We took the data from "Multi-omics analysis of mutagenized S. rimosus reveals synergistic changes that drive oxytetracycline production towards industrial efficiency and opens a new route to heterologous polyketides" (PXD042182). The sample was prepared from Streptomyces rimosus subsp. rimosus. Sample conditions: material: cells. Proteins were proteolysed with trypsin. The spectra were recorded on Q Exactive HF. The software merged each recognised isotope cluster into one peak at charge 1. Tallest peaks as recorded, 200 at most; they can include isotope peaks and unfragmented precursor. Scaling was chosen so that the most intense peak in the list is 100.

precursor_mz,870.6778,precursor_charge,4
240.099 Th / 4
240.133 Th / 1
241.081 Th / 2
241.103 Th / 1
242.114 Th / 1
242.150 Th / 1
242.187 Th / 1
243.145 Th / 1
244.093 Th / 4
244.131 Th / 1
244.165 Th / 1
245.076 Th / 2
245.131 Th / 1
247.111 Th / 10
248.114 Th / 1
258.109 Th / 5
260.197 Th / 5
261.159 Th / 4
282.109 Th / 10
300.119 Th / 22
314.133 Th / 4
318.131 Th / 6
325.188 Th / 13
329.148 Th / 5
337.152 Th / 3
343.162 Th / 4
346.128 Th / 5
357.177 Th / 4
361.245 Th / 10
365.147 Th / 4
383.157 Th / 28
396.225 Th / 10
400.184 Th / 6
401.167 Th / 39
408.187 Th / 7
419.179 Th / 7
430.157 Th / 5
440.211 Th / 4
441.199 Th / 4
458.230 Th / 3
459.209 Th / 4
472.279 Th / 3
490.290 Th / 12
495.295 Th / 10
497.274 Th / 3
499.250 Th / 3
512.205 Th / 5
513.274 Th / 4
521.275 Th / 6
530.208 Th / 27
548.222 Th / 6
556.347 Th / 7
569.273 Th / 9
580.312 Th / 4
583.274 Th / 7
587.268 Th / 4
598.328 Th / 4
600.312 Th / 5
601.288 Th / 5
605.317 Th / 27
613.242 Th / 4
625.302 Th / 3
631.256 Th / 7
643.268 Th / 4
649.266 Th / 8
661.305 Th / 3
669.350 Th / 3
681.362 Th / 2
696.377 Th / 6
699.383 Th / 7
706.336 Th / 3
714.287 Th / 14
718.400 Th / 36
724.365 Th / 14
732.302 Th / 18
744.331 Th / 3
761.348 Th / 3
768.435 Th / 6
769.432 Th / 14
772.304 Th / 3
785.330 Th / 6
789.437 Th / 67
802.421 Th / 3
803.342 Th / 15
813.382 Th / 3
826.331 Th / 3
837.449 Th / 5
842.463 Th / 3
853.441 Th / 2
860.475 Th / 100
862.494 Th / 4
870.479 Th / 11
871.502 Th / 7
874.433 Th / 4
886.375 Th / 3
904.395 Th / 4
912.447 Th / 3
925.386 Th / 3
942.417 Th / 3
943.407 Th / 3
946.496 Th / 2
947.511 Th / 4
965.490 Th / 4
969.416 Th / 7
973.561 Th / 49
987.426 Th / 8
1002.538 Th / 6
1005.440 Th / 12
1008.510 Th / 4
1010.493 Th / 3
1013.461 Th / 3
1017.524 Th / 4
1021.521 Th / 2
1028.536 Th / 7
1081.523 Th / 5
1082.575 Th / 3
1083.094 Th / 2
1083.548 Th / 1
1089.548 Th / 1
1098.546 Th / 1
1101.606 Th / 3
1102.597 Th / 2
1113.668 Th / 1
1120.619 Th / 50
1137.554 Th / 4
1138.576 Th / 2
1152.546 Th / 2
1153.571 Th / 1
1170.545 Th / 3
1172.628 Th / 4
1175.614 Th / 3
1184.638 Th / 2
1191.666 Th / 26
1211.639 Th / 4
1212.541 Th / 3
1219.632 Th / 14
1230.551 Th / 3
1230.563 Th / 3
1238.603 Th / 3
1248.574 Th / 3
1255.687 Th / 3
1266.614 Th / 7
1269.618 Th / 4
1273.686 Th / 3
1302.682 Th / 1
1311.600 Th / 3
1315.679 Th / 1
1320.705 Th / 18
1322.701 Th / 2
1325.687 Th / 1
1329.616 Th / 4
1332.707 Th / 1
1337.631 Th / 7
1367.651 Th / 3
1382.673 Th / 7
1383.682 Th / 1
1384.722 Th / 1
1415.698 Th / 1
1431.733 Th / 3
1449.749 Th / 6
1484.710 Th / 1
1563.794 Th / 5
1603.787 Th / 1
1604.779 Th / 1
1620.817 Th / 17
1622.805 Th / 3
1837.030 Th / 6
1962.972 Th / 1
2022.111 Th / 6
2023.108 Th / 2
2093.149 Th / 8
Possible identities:
1. [Acetyl]-TSSTETTATTPQVAVNDIGNEEAFLAAIDETIK | 99%
Elemental formula: C148H239N37O59 | Mass error: -0.5 ppm | Share of listed intensity explained: 58% | Protein: S1 motif domain-containing protein (SRIMR7_31195, A0ABY3Z946) | Residues: 2-34 | Taxon: Streptomyces rimosus
Fragment ions: 242.187 is y2-18 | 244.093 is int NE | 245.076 is int DE | 260.197 is y2 | 261.159 is int FL | 300.119 is b3-18 | 318.131 is b3 | 325.188 is int PQV | 329.148 is int VND | 343.162 is int NDI | 346.128 is int DET | 361.245 is y3 | 396.225 is int PQVA | 400.184 is int AVND | 401.167 is b4-18 | 419.179 is b4 | 430.157 is int GNEE | 459.209 is int IDET | 472.279 is y4-18 | 490.290 is y4 | 495.295 is int PQVAV | 530.208 is b5-18 | 548.222 is b5 | 605.317 is y5 | 631.256 is b6-18 | 649.266 is b6 | 718.400 is y6 | 732.302 is b7-18 | 789.437 is y7 | 803.342 is b8-18 | 842.463 is y8-18 | 860.475 is y8 | 904.395 is b9-18 | 973.561 is y9 | 1005.440 is b10-18 | 1120.619 is y10 | 1191.666 is y11 | 1230.551 is b12-18 | 1248.574 is b12 | 1320.705 is y12 | 1329.616 is b13-18 | 1431.733 is y13-18 | 1449.749 is y13 | 1563.794 is y14 | 1603.787 is y15-17 | 1604.779 is y15-17 isotope | 1620.817 is y15 | 1962.972 is y18